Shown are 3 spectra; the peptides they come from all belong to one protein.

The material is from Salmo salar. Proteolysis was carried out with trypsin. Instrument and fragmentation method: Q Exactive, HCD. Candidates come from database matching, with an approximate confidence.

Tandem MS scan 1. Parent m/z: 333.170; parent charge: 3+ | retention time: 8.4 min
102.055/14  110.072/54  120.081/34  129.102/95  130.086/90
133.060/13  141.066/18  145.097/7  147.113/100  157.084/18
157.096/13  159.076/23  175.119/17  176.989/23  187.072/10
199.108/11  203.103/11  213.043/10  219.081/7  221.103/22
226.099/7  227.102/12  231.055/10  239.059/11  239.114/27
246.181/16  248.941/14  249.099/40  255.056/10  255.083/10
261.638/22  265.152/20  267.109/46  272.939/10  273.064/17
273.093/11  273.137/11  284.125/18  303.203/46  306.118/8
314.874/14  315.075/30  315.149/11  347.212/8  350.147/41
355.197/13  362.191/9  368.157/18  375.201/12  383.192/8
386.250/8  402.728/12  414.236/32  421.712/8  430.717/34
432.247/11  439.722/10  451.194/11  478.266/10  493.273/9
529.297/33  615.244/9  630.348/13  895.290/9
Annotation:
- 147.113: y_1
- 246.181: y_2
- 303.203: y_3
- 432.247: y_4
- 529.297: y_5
- 265.152: y_5 2+
- 630.348: y_6
- 368.157: b_3
- 129.102: y_1-H2O
- 130.086: y_1-NH3
- 414.236: y_4-H2O
- 375.201: y_7-H2O 2+
- 439.722: y_8-H2O 2+
- 350.147: b_3-H2O
- 451.194: b_4-H2O
- 226.099: b_4-H2O 2+
- 203.103: a_2
- 284.125: PEG internal
- 383.192: PEGV internal
- 102.055: immonium E
- 110.072: immonium H
Matches:
1. TEHTPEGVK | 0.99

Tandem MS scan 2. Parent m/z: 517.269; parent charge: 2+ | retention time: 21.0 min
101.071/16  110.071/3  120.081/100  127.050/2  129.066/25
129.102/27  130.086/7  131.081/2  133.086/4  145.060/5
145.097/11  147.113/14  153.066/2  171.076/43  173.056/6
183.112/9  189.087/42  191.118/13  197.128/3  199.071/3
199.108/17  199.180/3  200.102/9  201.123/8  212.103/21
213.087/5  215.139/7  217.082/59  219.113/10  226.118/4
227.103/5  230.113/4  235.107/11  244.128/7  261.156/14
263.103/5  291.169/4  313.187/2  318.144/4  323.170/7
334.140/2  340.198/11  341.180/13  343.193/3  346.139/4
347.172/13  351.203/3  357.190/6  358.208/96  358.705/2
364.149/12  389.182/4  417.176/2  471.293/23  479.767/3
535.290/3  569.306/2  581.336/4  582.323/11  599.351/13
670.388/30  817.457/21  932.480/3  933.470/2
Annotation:
- 147.113: y_1
- 261.156: y_2
- 358.208: y_3
- 471.293: y_4
- 599.351: y_5
- 670.388: y_6
- 817.457: y_7
- 932.480: y_8
- 217.082: b_2
- 364.149: b_3
- 129.102: y_1-H2O
- 130.086: y_1-NH3
- 244.128: y_2-NH3
- 340.198: y_3-H2O
- 341.180: y_3-NH3
- 582.323: y_5-NH3
- 199.071: b_2-H2O
- 346.139: b_3-H2O
- 417.176: b_4-H2O
- 189.087: a_2
- 191.118: FA-CO internal
- 200.102: AQ internal
- 212.103: PN internal
- 219.113: FA internal
- 235.107: DF-CO internal
- 263.103: DF internal
- 313.187: AQL internal
- 334.140: DFA internal
- 347.172: FAQ internal
- 101.071: immonium Q
- 120.081: immonium F
Matches:
1. TDFAQLPNK | 0.99

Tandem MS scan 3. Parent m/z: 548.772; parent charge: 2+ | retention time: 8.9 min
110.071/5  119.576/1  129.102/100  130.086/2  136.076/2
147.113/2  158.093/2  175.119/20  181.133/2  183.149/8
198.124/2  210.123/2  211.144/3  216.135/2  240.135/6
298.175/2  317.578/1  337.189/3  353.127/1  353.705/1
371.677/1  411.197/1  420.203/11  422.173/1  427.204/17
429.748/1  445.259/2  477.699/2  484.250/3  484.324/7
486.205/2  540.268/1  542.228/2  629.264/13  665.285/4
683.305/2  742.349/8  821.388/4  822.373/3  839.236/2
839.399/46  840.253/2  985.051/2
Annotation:
- 175.119: y_1
- 427.204: y_3
- 542.228: y_4
- 629.264: y_5
- 742.349: y_6
- 371.677: y_6 2+
- 839.399: y_7
- 420.203: y_7 2+
- 484.250: y_8 2+
- 158.093: y_1-NH3
- 821.388: y_7-H2O
- 822.373: y_7-NH3
- 411.197: y_7-H2O 2+
- 240.135: b_2-H2O
- 337.189: b_3-H2O
- 183.149: PL-CO internal
- 211.144: PL internal
- 298.175: PLS internal
- 665.285: PLSDHD internal
- 110.071: immonium H
Matches:
1. [+42.0106]-SKPLSDHDR | 0.99

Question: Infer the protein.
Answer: Alpha-1,4 glucan phosphorylase (pygma, B5DG55).

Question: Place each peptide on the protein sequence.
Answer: SKPLSDHDR (2-10), TEHTPEGVK (207-215), TDFAQLPNK (325-333).

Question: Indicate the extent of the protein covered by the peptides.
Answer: Coverage = 27/844 residues = 3%.